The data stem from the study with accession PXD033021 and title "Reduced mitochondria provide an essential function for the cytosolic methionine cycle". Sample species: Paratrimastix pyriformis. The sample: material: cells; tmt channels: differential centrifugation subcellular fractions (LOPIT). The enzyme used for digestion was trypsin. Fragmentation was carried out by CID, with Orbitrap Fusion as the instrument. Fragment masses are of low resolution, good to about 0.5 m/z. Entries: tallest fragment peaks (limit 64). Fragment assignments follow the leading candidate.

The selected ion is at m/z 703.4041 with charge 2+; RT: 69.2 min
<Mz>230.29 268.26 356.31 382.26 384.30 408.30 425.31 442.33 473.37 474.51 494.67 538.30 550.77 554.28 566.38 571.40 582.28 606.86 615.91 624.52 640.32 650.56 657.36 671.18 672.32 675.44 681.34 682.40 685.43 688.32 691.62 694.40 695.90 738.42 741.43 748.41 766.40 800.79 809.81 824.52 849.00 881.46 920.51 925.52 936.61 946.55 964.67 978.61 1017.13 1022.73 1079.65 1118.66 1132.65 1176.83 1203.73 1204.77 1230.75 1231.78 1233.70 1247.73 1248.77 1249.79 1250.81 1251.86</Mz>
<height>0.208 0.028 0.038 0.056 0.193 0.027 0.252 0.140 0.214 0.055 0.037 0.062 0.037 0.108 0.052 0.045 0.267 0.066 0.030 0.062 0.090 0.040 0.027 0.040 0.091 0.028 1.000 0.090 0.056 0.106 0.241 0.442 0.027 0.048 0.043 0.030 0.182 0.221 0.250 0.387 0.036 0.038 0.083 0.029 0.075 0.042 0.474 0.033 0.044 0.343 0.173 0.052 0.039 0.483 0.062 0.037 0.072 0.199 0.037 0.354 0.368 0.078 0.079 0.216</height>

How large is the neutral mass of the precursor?
1404.794 Da = 2 × (m/z − 1.00728).

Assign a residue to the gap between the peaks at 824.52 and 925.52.
Observed difference: 101.00. Matching residue: threonine (T). Residue mass: 101.05.

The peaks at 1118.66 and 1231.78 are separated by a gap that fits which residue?
Subtraction gives 113.12, which matches the residue mass of leucine or isoleucine (L/I) (113.08).

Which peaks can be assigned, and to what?
y4 = 442.33, y6 +PT = 640.32, y8 +PS = 824.52, y9 +T = 925.52, y10 +P = 1022.73, y11 +G = 1079.65, b2 +[TMT6plex]-PG = 384.30, b4 +PT = 582.28, b6 +PS = 766.40, b8 +PT = 964.67, b10 +PG = 1118.66, b11 +L = 1231.78, y4-NH3 = 425.31, b6-H2O = 748.41, b8-H2O = 946.55, a2 = 356.31, a4 = 554.28, a8 = 936.61, a11 = 1203.73, prec-H2O²⁺ = 694.40

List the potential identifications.
[TMT6plex]-PGPTPSPTPGLR
Confidence: 99%
Other possibilities: -

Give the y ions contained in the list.
y4, y6, y8, y9, y10 and y11.

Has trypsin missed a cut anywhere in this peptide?
Missed cleavages: none.

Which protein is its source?
ALA-interacting subunit 1 (PAPYR_4761, A0ABQ8UKA3), residues 2 to 13.